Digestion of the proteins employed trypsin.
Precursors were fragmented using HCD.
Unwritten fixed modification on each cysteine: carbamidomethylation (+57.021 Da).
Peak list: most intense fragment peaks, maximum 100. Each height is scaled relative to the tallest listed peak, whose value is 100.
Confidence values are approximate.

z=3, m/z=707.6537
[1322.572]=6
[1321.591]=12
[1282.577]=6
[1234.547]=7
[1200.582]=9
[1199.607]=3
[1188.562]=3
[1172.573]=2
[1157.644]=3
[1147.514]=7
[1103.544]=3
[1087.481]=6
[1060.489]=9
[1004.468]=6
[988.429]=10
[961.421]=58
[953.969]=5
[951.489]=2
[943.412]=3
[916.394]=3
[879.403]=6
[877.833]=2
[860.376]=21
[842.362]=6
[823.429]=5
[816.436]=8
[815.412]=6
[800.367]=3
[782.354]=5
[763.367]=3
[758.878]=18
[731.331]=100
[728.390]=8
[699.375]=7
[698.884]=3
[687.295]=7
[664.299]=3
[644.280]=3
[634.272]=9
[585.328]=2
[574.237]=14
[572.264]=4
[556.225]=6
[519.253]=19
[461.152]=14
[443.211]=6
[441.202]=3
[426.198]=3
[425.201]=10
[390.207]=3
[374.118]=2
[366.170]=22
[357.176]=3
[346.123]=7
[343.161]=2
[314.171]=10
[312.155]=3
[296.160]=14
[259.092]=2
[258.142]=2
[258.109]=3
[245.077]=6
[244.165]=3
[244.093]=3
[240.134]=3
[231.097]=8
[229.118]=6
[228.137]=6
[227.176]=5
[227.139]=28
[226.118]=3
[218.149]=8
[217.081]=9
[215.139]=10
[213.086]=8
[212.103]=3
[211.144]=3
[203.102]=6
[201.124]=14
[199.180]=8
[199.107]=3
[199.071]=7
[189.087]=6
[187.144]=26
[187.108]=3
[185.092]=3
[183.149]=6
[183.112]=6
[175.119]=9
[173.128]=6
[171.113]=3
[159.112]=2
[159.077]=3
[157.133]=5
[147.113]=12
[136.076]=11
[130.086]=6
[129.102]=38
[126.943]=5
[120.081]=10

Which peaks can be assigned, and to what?
y1 +R: 175.119
y3 +NT: 390.207
y4 +E: 519.253
y5 +D: 634.272
y6 +P: 731.331
y6++: 366.170
y7 +E: 860.376
y8 +T: 961.421
y9 +V: 1060.489
y10 +S: 1147.514
y11 +S: 1234.547
y12 +S: 1321.591
y18++: 1004.468
b2 +[Acetyl]-AL: 227.139
b3 +S: 314.171
b4 +E: 443.211
b5 +E: 572.264
b7 +DI: 800.367
y7-H2O: 842.362
y8-H2O: 943.412
b3-H2O: 296.160
b4-H2O: 425.201
b7-H2O: 782.354
int SV-CO: 159.112
int LS-CO: 173.128
int LS-H2O: 183.112
int PD-CO: 185.092
int SV: 187.108
int SE-CO: 189.087
int SE-H2O: 199.071
int LS: 201.124
int TE-CO: 203.102
int PD: 213.086
int SE: 217.081
int DI: 229.118
int TE: 231.097
int EN: 244.093
int ED: 245.077
int EE: 259.092
int SEE: 346.123
int EED: 374.118
int SEED: 461.152

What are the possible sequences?
[Acetyl]-ALSEEDISSSVTEPDENTR
Probability: 0.99

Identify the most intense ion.
The ion y6 accounts for m/z 731.331: the last 6 residues (PDENTR), charge 1+.

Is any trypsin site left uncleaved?
None were missed.

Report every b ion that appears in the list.
b2, b3, b4, b5 and b7.

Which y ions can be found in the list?
y1, y3, y4, y5, y6, y7, y8, y9, y10, y11, y12 and y18.